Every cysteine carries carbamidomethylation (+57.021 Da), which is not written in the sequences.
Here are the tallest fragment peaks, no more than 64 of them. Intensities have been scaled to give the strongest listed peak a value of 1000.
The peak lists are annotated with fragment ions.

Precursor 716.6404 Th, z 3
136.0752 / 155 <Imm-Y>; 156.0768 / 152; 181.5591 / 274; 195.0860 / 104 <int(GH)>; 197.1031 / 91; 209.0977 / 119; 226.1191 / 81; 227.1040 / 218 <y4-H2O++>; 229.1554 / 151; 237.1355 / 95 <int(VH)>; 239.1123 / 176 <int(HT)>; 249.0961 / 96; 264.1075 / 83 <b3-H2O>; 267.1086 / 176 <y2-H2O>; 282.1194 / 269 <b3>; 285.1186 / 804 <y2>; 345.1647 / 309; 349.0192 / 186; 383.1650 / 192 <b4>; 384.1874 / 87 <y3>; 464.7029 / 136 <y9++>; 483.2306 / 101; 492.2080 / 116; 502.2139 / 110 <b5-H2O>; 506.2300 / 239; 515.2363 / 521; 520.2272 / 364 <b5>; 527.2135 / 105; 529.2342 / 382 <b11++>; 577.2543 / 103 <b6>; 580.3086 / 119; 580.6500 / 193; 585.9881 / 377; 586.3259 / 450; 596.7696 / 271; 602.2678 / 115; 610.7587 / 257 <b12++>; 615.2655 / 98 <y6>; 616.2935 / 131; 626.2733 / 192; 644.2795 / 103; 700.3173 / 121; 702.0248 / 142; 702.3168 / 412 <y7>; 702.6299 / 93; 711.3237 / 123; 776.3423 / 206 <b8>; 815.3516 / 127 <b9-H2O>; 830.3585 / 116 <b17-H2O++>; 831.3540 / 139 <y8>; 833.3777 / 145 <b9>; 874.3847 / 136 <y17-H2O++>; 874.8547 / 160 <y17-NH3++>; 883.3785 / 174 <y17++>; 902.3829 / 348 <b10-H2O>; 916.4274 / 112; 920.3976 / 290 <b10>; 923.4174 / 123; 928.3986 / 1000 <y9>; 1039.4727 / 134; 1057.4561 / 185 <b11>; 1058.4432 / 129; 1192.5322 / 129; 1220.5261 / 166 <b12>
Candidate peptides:
- SGHTHGQAGSHYPESGSSVHE: high
Modified residues: none
Calculated mass: 2146.9053 Da
Precursor mass error: -2.7 ppm
Explained intensity: 57%
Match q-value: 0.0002
Protein's organism: Homo sapiens

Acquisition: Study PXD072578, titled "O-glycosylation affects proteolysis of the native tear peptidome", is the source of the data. This one is from Homo sapiens. Sample details: material: tear fluid; extract: endogenous peptides (10 kDa filtrate). The peptides were measured without protease digestion. Mass spectrometer: Orbitrap Eclipse. Fragmentation method: HCD.